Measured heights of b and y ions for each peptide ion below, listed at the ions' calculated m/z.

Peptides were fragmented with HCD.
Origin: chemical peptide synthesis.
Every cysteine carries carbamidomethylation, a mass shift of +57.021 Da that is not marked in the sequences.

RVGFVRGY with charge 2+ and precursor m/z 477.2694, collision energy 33
* 698.362 -> 100 <y6>
* 797.430 -> 73 <y7>
* 358.222 -> 72 <b6 2+>
* 182.081 -> 69 <y1>
* 559.335 -> 69 <b5>
* 460.267 -> 64 <b4>
* 239.103 -> 57 <y2>
* 386.732 -> 15 <b7 2+>
* 494.272 -> 8 <y4>
* 256.177 -> 7 <b2>
* 395.204 -> 4 <y3>

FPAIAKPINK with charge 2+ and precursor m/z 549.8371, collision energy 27
* 476.303 -> 100 <y9 2+>
* 854.546 -> 31 <y8>
* 670.425 -> 27 <y6>
* 245.128 -> 18 <b2>
* 316.166 -> 18 <b3>
* 471.293 -> 16 <y4>
* 783.509 -> 14 <y7>
* 427.777 -> 11 <y8 2+>
* 429.250 -> 10 <b4>
* 599.388 -> 8 <y5>
* 147.113 -> 6 <y1>
* 261.156 -> 6 <y2>
* 500.287 -> 5 <b5>
* 628.382 -> 4 <b6>
* 838.519 -> 4 <b8>
* 952.561 -> 4 <b9>
* 951.599 -> 3 <y9>
* 392.258 -> 2 <y7 2+>

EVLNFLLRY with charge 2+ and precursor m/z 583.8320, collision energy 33
* 825.462 -> 100 <y6>
* 938.546 -> 91 <y7>
* 711.419 -> 65 <y5>
* 564.350 -> 51 <y4>
* 451.266 -> 43 <y3>
* 229.118 -> 40 <b2>
* 338.182 -> 21 <y2>
* 182.081 -> 4 <y1>
* 342.202 -> 4 <b3>
* 456.245 -> 2 <b4>
* 603.314 -> 2 <b5>
* 1037.614 -> 2 <y8>

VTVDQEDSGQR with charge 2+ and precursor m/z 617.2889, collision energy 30
* 934.386 -> 100 <y8>
* 1033.454 -> 61 <y9>
* 201.123 -> 51 <b2>
* 819.359 -> 38 <y7>
* 691.301 -> 37 <y6>
* 562.258 -> 26 <y5>
* 447.231 -> 23 <y4>
* 1134.502 -> 14 <y10>
* 175.119 -> 8 <y1>
* 517.231 -> 8 <y9 2+>
* 360.199 -> 7 <y3>
* 415.219 -> 7 <b4>
* 567.755 -> 7 <y10 2+>
* 410.183 -> 6 <y7 2+>
* 467.697 -> 4 <y8 2+>
* 303.178 -> 2 <y2>
* 543.277 -> 1 <b5>
* 787.347 -> 1 <b7>